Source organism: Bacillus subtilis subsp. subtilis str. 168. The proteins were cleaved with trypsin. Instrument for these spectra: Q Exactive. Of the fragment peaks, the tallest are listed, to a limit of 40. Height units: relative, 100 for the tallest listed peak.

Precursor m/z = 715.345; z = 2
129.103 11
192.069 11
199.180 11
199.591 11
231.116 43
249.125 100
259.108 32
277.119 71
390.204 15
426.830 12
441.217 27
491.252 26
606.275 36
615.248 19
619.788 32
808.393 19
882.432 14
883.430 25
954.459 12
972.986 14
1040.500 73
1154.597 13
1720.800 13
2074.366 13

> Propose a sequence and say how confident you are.
EFLSAYIDTDQK
Assignment confidence: 99%

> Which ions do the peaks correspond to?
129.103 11 y(1)-H2O+
192.069 11 ?
199.180 11 ?
199.591 11 ?
231.116 43 ?
249.125 100 a(2)+
259.108 32 b(2)-H2O+
277.119 71 b(2)+
390.204 15 b(3)+
426.830 12 ?
441.217 27 ?
491.252 26 y(4)+
606.275 36 y(5)+
615.248 19 ?
619.788 32 ?
808.393 19 ?
882.432 14 y(7)+
883.430 25 ?
954.459 12 ?
972.986 14 ?
1040.500 73 b(9)+
1154.597 13 ?
1720.800 13 ?
2074.366 13 ?

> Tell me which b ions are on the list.
b2, b3 and b9.

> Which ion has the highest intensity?
The peak at m/z 249.125 is a(2)+: the first 2 residues (EF), charge 1+, minus CO.